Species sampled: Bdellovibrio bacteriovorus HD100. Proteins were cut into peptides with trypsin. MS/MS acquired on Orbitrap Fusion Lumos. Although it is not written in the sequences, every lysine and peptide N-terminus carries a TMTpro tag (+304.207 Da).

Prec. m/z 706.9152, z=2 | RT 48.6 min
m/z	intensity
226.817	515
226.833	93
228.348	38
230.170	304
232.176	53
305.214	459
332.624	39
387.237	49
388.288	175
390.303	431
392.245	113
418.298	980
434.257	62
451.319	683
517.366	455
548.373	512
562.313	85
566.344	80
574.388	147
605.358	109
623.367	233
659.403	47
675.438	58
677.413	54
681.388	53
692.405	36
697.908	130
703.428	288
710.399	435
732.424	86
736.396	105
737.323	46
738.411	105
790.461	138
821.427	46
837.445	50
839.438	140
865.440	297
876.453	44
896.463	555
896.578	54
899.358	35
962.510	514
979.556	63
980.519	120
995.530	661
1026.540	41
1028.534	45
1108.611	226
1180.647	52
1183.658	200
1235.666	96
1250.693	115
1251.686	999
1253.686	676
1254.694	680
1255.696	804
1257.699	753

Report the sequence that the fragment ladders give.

Precursor (2+) at m/z 706.9152: neutral mass 1411.816 Da.

y-ion series, C-terminus onward, starting at 19.018 (water plus a proton):
y1 451.319: +432.301 = K(+304.21)
y2 566.344: +115.025 = D
y3 623.367: +57.023 = G
y4 710.399: +87.032 = S
y5 839.438: +129.039 = E
y6 896.463: +57.025 = G
y7 995.530: +99.067 = V
Final y -> MH+: 417.29 = L/I with the terminal +304.21

b-ion ladder, read starting at the N-terminus, from a single proton (1.007):
b1 418.298: +417.291 = L/I with the terminal +304.21
b2 517.366: +99.068 = V
b3 574.388: +57.022 = G
b4 703.428: +129.040 = E
b5 790.461: +87.033 = S
b7 962.510: +172.049 = a mass that would fit D + G
Spacing between the final b ion and MH+ minus water: 432.30 = K(+304.21)

The matching sequence is IVGESGDK, which has a calculated mass of 1411.817 Da. Note that the steps do not separate L from I.

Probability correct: 0.99
Peaks accounted for:
m/z 418.30: b1
m/z 451.32: y1
m/z 995.53: y7
m/z 896.46: y6
m/z 962.51: b7
m/z 305.21: intact tag
m/z 517.37: b2
m/z 710.40: y4
m/z 390.30: a1
m/z 703.43: b4
m/z 623.37: y3
m/z 574.39: b3
m/z 839.44: y5
m/z 790.46: b5
m/z 697.91: precursor-H2O++
m/z 605.36: y3-H2O
m/z 566.34: y2
m/z 675.44: a4
m/z 821.43: y5-H2O